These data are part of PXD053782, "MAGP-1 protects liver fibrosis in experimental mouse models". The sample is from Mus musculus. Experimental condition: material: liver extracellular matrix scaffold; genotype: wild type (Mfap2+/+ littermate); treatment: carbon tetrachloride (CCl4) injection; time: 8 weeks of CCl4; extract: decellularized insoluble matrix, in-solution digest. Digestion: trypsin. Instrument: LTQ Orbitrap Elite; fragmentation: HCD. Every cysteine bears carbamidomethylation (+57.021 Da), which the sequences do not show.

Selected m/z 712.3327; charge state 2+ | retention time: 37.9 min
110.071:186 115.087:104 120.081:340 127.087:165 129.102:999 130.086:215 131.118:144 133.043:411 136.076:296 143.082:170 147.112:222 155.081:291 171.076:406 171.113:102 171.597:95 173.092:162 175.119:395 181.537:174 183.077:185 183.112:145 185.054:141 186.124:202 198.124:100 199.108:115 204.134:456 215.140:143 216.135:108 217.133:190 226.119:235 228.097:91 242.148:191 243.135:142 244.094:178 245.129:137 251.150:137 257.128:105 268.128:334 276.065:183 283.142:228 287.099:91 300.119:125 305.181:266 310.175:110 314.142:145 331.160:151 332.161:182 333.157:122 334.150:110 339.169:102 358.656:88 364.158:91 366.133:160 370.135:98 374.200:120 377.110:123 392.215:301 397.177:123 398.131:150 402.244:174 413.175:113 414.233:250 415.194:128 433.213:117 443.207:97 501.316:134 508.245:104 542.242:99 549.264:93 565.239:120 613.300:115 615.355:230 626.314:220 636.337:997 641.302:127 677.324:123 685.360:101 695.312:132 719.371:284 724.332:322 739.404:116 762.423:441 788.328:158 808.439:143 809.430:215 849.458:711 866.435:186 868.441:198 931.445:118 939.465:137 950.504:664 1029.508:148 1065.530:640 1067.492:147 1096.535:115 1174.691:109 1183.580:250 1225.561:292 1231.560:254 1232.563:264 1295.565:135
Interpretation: KSDYFM[Oxidation]PFSTGK (0.99)
Modified residues: oxidation on M6 | Monoisotopic mass: 1422.6490 Da | Intensity explained: 32% | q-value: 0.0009 | Measured neutral mass: 1422.651 Da | Residues the ladder does not order: Y4-F5, P7-F8
Identified fragments: 129.102 y1-H2O, 636.337 y6, 204.134 y2, 120.081 Imm-F, 724.332 b6-CH4SO, 392.215 y4, 136.076 Imm-Y, 719.371 y7-CH4SO, 305.181 y3, 1232.563 y11-CH4SO isotope, 1231.560 y11-CH4SO, 147.112 y1, 130.086 y1-NH3, 186.124 y2-H2O, 788.328 b6, 331.160 b3, 1029.508 y9-CH4SO, 1295.565 y11, 641.302 b5, 374.200 y4-H2O, 199.108 b2-NH3, 613.300 a5, 216.135 b2, 198.124 b2-H2O